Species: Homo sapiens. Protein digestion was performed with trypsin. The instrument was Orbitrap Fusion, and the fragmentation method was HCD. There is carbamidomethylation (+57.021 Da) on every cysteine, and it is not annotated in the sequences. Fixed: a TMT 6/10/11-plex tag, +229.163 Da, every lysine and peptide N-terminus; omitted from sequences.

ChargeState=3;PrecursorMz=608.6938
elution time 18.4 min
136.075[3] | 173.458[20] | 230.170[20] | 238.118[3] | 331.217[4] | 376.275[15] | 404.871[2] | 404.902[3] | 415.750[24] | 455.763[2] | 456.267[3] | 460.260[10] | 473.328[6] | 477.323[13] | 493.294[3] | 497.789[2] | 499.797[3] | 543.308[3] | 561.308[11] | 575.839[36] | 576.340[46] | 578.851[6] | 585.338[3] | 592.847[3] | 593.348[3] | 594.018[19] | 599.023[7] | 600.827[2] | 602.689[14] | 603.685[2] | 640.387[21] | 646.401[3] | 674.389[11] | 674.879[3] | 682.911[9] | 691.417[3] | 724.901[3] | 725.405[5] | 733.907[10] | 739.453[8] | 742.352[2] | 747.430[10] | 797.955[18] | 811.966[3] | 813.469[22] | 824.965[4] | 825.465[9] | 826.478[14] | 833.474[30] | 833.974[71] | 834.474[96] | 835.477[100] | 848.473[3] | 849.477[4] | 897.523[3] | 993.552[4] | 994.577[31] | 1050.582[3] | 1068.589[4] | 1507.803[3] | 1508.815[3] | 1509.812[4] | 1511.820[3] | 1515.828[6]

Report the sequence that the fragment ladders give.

Precursor record: m/z 608.6938 | charge 3+ | neutral mass 1823.060 Da.

The y series goes from the C-terminus, and its starting value is water plus a proton (19.018):
y1 376.275: +357.257 = K(+229.16)
y2 477.323: +101.048 = T
y3 640.387: +163.064 = Y
y4 739.453: +99.066 = V
y5 826.478: +87.025 = S
y6 897.523: +71.045 = A
y7 994.577: +97.054 = P
Gap between the last y ion and the whole peptide (MH+): 829.49 = an open gap

With a proton (1.007) as the starting point, the b ladder from the N-terminus reads:
b1 331.217: +330.210 = T with the terminal +229.16
b2 460.260: +129.043 = E
b3 561.308: +101.048 = T
b4 674.389: +113.081 = L/I

From b 674.389, y 994.577 and the neutral mass: 156.11 = R

We match the spectrum to TETIRPASVYTK, calculated mass 1823.056 Da. These steps cannot tell L from I.

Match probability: 99%
Assignments: 136.075 = Imm-Y, 230.170 = tag ion, 331.217 = b1, 376.275 = y1, 415.750 = b5^2, 455.763 = b6-NH3^2, 456.267 = b6-NH3^2 M+1, 460.260 = b2, 477.323 = y2, 497.789 = y7^2, 499.797 = b7^2, 543.308 = b8^2, 561.308 = b3, 575.839 = y8^2, 576.340 = y8^2 M+1, 592.847 = b9^2, 593.348 = b9^2 M+1, 602.689 = p-H2O^3, 640.387 = y3, 646.401 = a4, 674.389 = b4, 682.911 = y10^2, 724.901 = b11^2, 725.405 = b11^2 M+1, 739.453 = y4, 747.430 = y11^2, 813.469 = b5-NH3, 826.478 = y5, 897.523 = y6, 994.577 = y7, 1068.589 = b8-NH3